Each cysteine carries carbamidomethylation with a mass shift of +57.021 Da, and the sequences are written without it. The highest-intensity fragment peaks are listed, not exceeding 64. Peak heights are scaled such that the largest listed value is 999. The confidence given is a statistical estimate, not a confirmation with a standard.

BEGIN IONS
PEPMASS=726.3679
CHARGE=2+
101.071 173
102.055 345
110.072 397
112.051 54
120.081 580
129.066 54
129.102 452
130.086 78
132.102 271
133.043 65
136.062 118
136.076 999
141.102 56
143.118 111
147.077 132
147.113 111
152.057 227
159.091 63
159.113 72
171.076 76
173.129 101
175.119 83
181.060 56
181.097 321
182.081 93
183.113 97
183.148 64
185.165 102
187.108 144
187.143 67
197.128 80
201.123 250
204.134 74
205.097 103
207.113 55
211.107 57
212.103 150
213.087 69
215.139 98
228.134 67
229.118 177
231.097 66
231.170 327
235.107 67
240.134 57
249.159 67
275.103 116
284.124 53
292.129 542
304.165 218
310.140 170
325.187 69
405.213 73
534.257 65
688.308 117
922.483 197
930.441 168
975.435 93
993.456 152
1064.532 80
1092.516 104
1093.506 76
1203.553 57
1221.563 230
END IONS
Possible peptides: {"YQLEKEDSVEVL": "99%"}
Modifications: none | Chemical formula: C64H102N14O24 | Theoretical neutral mass: 1450.7191 Da | Precursor mass error: +1.5 ppm | Intensity explained: 37% | Bond coverage: 7 of 11 | From protein: Methylmalonyl-CoA mutase, mitochondrial (Mmut, P16332) | Residues: 490-501 | Organism: Mus musculus | Observed mass: 1450.721 Da | Cleavage: one end was not made by the enzyme | Order not fixed by the main ion series: Y1-Q2, K5-S8
Ion assignments: {"101.071": "imm(Q)", "102.055": "imm(E)", "132.102": "y1", "136.076": "imm(Y)", "231.170": "y2", "275.103": "b2-NH3", "292.129": "b2", "405.213": "b3", "534.257": "b4", "975.435": "b8-H2O", "993.456": "b8", "1064.532": "a9", "1092.516": "b9", "1203.553": "b10-H2O", "1221.563": "b10"}

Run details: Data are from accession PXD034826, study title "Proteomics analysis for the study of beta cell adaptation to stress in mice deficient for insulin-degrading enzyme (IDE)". Organism: Mus musculus. Sample details: strain: NOD; material: pancreatic islets. Cleaved with trypsin. Which instrument? timsTOF. Fragment peaks have been charge-reduced to 1+ wherever their charge could be determined.